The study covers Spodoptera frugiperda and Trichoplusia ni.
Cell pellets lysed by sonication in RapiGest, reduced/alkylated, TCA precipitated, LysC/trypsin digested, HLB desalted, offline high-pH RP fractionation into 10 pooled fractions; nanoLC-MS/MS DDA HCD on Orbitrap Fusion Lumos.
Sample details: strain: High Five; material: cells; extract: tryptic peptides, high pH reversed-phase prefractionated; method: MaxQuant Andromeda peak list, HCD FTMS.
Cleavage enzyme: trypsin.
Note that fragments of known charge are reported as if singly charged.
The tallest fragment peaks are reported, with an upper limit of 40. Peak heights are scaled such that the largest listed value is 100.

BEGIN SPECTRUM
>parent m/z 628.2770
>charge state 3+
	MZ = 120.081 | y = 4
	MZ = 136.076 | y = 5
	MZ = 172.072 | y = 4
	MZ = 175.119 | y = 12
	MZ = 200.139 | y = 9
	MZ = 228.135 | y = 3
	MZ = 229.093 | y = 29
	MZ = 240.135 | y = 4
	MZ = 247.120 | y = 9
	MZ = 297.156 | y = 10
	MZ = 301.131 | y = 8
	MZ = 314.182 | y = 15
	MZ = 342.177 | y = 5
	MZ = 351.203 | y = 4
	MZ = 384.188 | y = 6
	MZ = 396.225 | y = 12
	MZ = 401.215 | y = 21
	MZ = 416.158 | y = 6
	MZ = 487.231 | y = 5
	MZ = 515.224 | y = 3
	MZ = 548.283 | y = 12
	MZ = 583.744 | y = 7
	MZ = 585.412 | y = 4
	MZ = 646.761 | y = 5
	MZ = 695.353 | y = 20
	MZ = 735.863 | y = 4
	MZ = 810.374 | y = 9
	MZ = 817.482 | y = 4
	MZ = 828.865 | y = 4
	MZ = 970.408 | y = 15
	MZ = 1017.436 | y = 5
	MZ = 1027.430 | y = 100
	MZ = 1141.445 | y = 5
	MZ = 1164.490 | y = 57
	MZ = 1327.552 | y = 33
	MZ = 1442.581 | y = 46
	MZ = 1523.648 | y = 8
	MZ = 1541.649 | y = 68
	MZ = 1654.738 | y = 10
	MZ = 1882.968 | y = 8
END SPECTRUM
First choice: GGNIVDYHGC(cam)DFFPER
Est. probability: 99%
Chemical formula: C83H115N23O26S | Precursor mass error: -0.7 ppm | Explained intensity: 85% | Observed mass: 1881.809 Da
Fragment ions: [(175.119, "y(1) +R"), (401.215, "y(3) +PE"), (548.283, "y(4) +F"), (695.353, "y(5) +F"), (810.374, "y(6) +D"), (970.408, "y(7) +C(cam)"), (1027.430, "y(8) +G"), (1164.490, "y(9) +H"), (1327.552, "y(10) +Y"), (1442.581, "y(11) +D"), (1541.649, "y(12) +V"), (1654.738, "y(13) +I"), (229.093, "b(3) +GGN"), (342.177, "b(4) +I"), (384.188, "y(3)-NH3"), (1523.648, "y(12)-H2O"), (314.182, "a(4)"), (172.072, "int. GN"), (200.139, "int. NI-CO"), (228.135, "int. NI"), (301.131, "int. YH"), (416.158, "int. DYH"), (515.224, "int. VDYH"), (120.081, "imm F"), (136.076, "imm Y")]